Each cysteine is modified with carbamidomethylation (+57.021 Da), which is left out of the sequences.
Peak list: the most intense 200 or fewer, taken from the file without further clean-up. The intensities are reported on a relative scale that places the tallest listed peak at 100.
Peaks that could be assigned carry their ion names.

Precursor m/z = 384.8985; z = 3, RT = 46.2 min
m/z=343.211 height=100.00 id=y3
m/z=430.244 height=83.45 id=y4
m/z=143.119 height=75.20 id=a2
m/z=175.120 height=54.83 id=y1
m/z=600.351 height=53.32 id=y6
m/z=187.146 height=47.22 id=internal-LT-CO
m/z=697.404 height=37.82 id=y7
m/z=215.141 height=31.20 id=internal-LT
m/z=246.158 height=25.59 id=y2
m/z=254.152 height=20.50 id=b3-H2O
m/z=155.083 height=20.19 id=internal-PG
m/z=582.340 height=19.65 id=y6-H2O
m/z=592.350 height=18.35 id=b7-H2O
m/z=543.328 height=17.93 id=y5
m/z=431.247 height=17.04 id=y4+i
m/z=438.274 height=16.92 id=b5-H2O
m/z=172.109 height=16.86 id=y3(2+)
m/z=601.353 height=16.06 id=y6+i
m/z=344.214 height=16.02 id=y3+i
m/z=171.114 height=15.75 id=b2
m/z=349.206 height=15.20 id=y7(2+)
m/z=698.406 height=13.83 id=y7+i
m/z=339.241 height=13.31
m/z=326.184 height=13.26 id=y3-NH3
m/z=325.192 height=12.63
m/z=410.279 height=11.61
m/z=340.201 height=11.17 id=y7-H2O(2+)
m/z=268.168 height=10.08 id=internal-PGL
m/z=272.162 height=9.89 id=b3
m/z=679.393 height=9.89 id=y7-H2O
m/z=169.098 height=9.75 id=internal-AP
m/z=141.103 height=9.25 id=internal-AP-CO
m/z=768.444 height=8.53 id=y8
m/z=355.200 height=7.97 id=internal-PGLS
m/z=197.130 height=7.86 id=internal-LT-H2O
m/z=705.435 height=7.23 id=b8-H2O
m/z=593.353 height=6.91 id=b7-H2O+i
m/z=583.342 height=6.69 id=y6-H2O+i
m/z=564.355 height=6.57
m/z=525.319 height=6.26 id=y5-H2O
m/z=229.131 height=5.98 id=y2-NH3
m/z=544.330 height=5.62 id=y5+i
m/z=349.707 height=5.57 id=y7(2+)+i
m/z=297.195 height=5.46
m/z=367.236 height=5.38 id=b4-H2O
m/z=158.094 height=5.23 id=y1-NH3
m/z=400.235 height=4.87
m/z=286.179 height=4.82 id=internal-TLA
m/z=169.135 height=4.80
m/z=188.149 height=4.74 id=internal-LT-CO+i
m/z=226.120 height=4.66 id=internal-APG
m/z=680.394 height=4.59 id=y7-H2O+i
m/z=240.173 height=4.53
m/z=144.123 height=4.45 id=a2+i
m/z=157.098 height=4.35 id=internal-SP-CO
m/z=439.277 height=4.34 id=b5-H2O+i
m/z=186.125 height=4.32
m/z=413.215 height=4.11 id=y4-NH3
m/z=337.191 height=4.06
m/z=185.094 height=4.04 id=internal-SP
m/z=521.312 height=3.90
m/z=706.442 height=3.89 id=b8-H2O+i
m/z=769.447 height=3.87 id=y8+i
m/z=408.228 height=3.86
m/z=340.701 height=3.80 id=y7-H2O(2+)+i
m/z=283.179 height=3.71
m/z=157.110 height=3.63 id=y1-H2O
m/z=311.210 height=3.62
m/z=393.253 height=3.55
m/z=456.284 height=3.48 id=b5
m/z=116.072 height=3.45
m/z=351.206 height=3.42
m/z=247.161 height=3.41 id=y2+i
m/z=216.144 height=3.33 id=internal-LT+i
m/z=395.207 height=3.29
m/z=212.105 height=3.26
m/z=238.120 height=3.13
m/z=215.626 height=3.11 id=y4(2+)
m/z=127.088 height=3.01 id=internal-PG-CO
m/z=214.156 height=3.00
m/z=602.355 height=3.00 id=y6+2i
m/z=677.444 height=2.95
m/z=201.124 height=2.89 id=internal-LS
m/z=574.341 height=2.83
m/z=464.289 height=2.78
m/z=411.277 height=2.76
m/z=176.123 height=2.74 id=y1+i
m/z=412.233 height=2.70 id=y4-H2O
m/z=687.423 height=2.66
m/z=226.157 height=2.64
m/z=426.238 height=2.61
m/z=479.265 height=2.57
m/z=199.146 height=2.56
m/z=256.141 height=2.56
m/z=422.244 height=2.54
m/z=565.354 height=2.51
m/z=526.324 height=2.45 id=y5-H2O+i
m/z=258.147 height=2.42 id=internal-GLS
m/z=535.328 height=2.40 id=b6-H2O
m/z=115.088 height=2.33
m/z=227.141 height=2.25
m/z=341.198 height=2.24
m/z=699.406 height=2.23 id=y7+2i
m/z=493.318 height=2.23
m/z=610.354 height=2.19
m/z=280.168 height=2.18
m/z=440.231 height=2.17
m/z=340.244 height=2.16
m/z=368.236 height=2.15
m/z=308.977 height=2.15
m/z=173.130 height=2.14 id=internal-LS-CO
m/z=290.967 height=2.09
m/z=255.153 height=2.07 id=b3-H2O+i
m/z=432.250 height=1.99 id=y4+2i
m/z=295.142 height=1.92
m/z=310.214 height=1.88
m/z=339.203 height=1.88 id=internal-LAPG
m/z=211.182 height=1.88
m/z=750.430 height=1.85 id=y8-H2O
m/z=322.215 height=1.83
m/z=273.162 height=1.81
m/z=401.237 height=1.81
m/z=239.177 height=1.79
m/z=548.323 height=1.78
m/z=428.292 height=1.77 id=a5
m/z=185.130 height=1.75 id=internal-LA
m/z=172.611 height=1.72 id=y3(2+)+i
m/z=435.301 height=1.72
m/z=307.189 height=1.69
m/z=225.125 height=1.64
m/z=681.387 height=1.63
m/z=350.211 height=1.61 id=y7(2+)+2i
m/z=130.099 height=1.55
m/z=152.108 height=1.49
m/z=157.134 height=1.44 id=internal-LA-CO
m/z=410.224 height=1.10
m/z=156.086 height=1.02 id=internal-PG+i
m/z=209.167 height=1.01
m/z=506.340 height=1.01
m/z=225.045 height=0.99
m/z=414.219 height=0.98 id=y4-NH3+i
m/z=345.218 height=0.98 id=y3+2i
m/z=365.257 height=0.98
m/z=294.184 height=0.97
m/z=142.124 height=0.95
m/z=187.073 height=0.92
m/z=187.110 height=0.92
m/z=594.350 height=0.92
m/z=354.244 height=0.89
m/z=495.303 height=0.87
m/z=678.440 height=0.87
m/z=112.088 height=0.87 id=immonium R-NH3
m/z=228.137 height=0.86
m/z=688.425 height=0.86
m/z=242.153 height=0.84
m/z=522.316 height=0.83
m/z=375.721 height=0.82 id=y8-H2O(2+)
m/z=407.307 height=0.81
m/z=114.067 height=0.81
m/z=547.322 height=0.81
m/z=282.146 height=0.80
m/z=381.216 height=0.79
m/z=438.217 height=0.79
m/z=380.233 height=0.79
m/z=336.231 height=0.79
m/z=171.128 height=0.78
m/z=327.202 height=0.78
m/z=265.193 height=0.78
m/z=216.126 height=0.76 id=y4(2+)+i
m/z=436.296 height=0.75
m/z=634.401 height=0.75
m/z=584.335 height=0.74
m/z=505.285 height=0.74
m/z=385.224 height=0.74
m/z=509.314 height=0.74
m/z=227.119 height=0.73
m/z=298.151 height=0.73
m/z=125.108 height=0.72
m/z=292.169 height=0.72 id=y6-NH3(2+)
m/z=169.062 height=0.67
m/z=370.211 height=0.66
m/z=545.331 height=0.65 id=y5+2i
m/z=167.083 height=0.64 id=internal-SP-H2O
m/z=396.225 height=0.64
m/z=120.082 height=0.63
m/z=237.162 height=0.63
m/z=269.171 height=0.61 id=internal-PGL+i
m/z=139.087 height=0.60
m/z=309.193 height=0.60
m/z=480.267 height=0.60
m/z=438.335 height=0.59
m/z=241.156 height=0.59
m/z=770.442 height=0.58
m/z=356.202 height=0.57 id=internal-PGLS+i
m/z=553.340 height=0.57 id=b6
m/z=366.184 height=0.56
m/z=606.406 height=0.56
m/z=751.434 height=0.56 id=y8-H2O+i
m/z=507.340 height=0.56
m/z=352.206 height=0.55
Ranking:
1) GLTLAPGLSPAR (0.99)
Modified residues: none; Elemental formula: C51H89N15O15; Mass error: +6.4 ppm; Intensity explained: 81%; Species: Homo sapiens; Precursor neutral mass: 1151.674 Da; Order not shown by the fragments: G1-L2

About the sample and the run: The sample derives from Homo sapiens. Proteins were cut into peptides with trypsin. Fragmentation used: HCD.